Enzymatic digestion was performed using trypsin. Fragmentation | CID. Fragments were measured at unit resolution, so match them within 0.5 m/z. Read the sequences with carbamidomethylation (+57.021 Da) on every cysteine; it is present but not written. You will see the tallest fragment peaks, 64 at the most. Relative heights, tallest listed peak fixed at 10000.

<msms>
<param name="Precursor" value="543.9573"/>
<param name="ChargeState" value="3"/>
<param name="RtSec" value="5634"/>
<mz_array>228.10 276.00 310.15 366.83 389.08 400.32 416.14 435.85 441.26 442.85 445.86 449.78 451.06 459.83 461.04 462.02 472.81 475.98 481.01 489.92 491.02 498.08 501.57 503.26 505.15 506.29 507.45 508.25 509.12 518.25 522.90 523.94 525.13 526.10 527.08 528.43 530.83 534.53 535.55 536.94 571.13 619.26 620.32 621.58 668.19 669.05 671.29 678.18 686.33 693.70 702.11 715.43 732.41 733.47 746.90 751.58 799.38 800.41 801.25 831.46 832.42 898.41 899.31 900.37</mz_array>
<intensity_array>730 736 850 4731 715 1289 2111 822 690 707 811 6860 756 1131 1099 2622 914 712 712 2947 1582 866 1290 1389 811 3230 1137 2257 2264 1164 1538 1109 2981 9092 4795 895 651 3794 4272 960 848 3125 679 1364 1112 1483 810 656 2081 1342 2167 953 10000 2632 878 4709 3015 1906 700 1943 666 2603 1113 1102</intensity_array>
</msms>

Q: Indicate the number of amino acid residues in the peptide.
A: A total of 15 residues.

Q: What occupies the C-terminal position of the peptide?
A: Lysine (K).

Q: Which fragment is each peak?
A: 228.10 is b3 | 276.00 is y2 | 310.15 is y5++ | 366.83 is y6++ | 389.08 is y3 | 400.32 is b8++ | 416.14 is y7++ | 449.78 is b9++ | 472.81 is y8++ | 506.29 is b10++ | 571.13 is b6 or b11++ | 619.26 is y5 | 620.32 is y5 iso1 | 621.58 is b12++ | 686.33 is b7 | 702.11 is y12++ | 732.41 is y6 | 733.47 is y6 iso1 | 751.58 is y13++ | 799.38 is b8 | 800.41 is b8 iso1 | 831.46 is y7 | 832.42 is y7 iso1 | 898.41 is b9 | 899.31 is b9 iso1

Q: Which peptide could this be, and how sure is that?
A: GAVDDLDLVIETLEK
Confidence in the match: confident, 99%

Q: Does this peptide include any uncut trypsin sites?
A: No missed sites.